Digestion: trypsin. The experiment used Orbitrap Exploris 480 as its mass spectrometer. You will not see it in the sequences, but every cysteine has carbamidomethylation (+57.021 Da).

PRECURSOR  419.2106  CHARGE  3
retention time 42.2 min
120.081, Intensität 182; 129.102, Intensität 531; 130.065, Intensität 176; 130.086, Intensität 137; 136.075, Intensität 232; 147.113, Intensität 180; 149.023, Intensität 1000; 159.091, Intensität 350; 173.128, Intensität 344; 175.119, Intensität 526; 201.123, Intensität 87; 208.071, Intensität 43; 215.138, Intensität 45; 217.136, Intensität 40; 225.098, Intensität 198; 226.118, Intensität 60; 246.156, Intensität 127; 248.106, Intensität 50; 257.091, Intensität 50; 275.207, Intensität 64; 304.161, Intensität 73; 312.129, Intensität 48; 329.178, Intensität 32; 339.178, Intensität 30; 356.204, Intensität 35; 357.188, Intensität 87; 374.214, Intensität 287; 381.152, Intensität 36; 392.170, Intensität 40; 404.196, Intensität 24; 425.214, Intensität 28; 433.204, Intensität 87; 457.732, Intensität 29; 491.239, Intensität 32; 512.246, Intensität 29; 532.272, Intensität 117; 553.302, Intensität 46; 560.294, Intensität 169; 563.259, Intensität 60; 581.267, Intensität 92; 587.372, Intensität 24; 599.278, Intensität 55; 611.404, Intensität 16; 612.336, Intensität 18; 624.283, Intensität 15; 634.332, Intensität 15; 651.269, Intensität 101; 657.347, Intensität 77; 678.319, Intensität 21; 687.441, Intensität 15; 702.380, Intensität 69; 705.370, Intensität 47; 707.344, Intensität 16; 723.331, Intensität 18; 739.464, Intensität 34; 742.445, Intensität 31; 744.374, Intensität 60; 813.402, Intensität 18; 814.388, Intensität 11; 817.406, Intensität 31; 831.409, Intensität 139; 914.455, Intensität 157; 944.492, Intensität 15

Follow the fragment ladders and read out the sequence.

Precursor m/z = 419.2106, charge = 3+, neutral mass = 1254.610 Da.

The y series goes from the C-terminus, and its starting value is water plus a proton (19.018):
y1 175.119: +156.101 = R
y2 246.156: +71.037 = A
y3 374.214: +128.058 = Q
y4 560.294: +186.080 = W
y5 657.347: +97.053 = P
y6 744.374: +87.027 = S
y7 831.409: +87.035 = S
From: last y ion; to: whole peptide (MH+); difference: 424.21 = an open gap

The b ions, taken from the N-terminus, build up from a proton (1.007):
b2 201.123: +200.116 = a gap that could be L/I + S, or T + V
b4 425.214: +224.091 = a gap that could be H + S
b5 512.246: +87.032 = S
b6 599.278: +87.032 = S

Sequence with mass gaps: {200.116}{224.091}SSPWQAR.

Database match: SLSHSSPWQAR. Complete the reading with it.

Gap 200.116 -> SL (200.116)
Gap 224.091 -> SH (224.091)
Calculated mass 1254.611 Da; observed 1254.610 Da.

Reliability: 0.99
Fragment matches:
175.119	y1
246.156	y2
374.214	y3
560.294	y4
657.347	y5
329.178	y5^2+
744.374	y6
831.409	y7
201.123	b2
425.214	b4
512.246	b5
599.278	b6
356.204	y3-H2O
357.188	y3-NH3
813.402	y7-H2O
814.388	y7-NH3
581.267	b6-H2O
678.319	b7-H2O
173.128	a2
312.129	internal SHS
159.091	Imm-W